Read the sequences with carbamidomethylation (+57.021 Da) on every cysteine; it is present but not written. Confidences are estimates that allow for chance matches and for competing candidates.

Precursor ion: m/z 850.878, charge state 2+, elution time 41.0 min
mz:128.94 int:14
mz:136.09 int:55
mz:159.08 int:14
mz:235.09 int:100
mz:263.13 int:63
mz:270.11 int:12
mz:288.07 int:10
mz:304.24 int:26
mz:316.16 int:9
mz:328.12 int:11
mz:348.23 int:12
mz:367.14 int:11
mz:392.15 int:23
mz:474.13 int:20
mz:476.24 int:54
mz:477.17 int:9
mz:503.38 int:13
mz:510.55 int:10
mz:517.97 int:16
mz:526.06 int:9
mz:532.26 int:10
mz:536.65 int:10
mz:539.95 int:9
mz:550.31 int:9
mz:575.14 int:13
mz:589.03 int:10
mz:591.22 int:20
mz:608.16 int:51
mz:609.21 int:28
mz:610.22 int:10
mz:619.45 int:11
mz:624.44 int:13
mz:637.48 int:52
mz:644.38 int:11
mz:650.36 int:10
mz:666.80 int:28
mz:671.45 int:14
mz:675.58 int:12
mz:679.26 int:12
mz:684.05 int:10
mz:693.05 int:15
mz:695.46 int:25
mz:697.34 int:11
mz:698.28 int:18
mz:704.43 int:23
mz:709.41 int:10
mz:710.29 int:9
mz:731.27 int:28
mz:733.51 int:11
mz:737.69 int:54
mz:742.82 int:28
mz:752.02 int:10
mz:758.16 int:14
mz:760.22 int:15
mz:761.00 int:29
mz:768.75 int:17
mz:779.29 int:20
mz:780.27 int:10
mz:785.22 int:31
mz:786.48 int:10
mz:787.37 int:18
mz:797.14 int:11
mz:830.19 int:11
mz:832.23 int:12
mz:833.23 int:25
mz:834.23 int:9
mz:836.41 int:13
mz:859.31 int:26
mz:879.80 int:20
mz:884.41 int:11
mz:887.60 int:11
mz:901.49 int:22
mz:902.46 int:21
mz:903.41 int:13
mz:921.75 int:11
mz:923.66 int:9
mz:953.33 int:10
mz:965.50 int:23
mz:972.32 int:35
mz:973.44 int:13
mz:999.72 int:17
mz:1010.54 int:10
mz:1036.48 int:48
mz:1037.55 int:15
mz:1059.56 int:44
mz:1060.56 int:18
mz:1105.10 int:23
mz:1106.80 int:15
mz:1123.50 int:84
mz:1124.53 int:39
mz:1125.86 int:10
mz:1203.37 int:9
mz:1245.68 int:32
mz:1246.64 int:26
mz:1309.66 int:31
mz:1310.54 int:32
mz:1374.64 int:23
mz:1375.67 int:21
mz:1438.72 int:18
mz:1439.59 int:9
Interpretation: YVEWSANM[Oxidation]LDEEAK [confident]
PTMs: oxidation on M8 | Monoisotopic mass: 1699.7400 Da | Explained intensity: 28% | Cleavages seen: 8 of 13 | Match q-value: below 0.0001 | Observed mass: 1699.741 Da | Order not shown by the fragments: Y1-V2, N7-M8, E11-K14
Identified fragments:
mz,ion
235.09,a(2)
1123.50,y(10)
263.13,b(2)
476.24,y(4)
1036.48,y(9)
1124.53,y(10) 13C
1309.66,y(11)
965.50,y(8)
704.43,y(6)
392.15,b(3)
591.22,y(5)
1438.72,y(12)
1037.55,y(9) 13C
159.08,immonium W
477.17,y(4) 13C
1439.59,y(12) 13C
550.31,a(4)

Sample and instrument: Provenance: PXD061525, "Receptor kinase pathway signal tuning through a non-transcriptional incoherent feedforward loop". The biological source of the sample is Arabidopsis thaliana. Experimental condition: treatment: CLE45 peptide; material: roots; dose: 20 nM; time: 3 h treatment; extract: anti-GFP immunoprecipitate, gel lane 15-250 kDa. Cleavage enzyme: trypsin. Note that the instrument was Orbitrap Fusion. Expect fragment mass errors of up to 0.5 m/z.